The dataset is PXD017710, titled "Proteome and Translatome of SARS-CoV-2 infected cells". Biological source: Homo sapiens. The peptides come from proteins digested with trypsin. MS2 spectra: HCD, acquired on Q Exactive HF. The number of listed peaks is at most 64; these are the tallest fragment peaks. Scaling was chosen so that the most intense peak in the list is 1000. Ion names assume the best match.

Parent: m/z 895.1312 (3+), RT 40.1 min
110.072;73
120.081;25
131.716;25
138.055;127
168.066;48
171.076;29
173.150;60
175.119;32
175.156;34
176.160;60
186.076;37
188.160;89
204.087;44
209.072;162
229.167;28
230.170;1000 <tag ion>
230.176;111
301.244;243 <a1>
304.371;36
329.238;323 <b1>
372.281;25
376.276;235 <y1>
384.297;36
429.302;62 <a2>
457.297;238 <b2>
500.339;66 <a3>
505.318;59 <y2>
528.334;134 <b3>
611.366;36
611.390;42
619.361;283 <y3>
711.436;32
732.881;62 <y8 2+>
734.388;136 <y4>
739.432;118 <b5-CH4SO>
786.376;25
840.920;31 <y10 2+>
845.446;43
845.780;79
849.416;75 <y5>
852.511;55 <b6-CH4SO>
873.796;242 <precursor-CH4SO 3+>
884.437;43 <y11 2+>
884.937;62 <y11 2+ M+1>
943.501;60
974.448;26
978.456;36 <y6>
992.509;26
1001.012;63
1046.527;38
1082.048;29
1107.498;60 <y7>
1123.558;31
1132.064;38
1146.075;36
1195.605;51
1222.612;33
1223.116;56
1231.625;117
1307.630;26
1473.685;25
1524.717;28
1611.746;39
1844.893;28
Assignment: (+229.16)-VQAM(+15.99)QISSEK(+229.16)EEDDNEK(+229.16), probability 99%
Formula: C103[13C]12H190N25[15N]3O42S | Monoisotopic mass: 2682.3627 Da | Error: +3.4 ppm | Matched intensity: 63% | Protein match: Protein CDV3 homolog (CDV3, Q9UKY7) | Location: 100-116 | Residues the ladder does not order: M4-I6, S8-E9